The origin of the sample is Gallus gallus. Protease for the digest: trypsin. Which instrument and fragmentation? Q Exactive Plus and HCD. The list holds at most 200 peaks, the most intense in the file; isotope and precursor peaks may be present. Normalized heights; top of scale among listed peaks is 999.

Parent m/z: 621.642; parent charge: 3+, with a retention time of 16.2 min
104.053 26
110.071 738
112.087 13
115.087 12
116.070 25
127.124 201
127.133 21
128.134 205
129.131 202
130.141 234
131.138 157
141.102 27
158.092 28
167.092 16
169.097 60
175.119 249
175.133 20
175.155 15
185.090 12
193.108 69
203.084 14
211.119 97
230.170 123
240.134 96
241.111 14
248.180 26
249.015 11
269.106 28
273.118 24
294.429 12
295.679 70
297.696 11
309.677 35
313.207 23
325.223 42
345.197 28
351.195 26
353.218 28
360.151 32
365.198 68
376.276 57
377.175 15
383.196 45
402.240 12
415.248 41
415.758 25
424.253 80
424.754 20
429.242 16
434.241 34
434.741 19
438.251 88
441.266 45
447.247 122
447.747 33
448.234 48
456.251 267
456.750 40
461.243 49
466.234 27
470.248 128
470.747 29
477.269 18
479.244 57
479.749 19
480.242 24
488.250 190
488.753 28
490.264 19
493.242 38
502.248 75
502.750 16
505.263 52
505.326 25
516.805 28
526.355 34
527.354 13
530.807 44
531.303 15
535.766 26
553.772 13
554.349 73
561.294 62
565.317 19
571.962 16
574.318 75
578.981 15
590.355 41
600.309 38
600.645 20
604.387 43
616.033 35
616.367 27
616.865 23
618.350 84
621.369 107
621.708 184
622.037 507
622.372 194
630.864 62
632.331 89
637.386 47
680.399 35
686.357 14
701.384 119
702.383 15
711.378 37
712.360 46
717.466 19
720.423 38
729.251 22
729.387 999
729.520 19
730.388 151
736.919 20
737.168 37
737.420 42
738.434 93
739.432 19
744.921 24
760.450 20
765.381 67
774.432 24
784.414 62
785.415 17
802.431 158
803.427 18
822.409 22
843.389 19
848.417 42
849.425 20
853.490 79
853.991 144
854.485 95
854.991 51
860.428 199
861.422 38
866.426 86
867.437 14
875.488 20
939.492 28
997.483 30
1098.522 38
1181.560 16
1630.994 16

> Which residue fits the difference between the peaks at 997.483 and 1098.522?
The spacing comes out at 101.039. That corresponds to threonine (T), residue mass 101.048.

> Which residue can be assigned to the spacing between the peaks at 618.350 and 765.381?
Gap: 147.031 | Match: methionine (M) with oxidation | Residue mass: 147.035

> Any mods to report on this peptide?
Yes, specifically a TMT 6/10/11-plex tag on the N-terminus, oxidation on M1 and oxidation on M4.

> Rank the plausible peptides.
  [+229.1629]-M[+15.9949]QIM[+15.9949]THMPAAISDR | confident

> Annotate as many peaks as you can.
  104.053 immonium M
  110.071 immonium H
  112.087 immonium R-NH3
  127.124 reporter
  127.133 reporter
  128.134 reporter
  129.131 reporter
  130.141 reporter
  131.138 reporter
  141.102 internal PA-CO
  158.092 y1-NH3
  169.097 internal PA
  175.119 y1
  230.170 whole tag
  240.134 internal PAA
  241.111 internal HM-CO
  269.106 internal HM
  273.118 y2-NH3
  353.218 internal PAAI
  360.151 y3-NH3
  365.198 y7(2+)
  377.175 y3
  441.266 b2-CH4SO
  477.269 a2
  490.264 y4
  493.242 b6-H2O(2+)
  502.248 b6(2+)
  502.750 b6(2+) iso1
  505.263 b2
  554.349 b3-CH4SO
  561.294 y5
  590.355 a3
  600.309 p-CH4SO(3+)
  600.645 p-CH4SO(3+) iso1
  618.350 b3
  632.331 y6
  701.384 b4-CH4SO
  702.383 b4-CH4SO iso1
  711.378 y7-H2O
  712.360 y7-NH3
  729.387 y7
  730.388 y7 iso1
  765.381 b4
  802.431 b5-CH4SO
  843.389 y8-NH3
  848.417 b5-H2O
  849.425 b5-H2O iso1
  860.428 y8
  866.426 b5
  939.492 b6-CH4SO
  997.483 y9
  1098.522 y10

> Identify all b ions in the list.
b2, b3, b4, b5 and b6.

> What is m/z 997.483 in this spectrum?
The annotation at m/z 997.483 is y9, which stands for the last 9 residues (HMPAAISDR), charge 1+.

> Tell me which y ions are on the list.
y1, y3, y4, y5, y6, y7, y8, y9 and y10.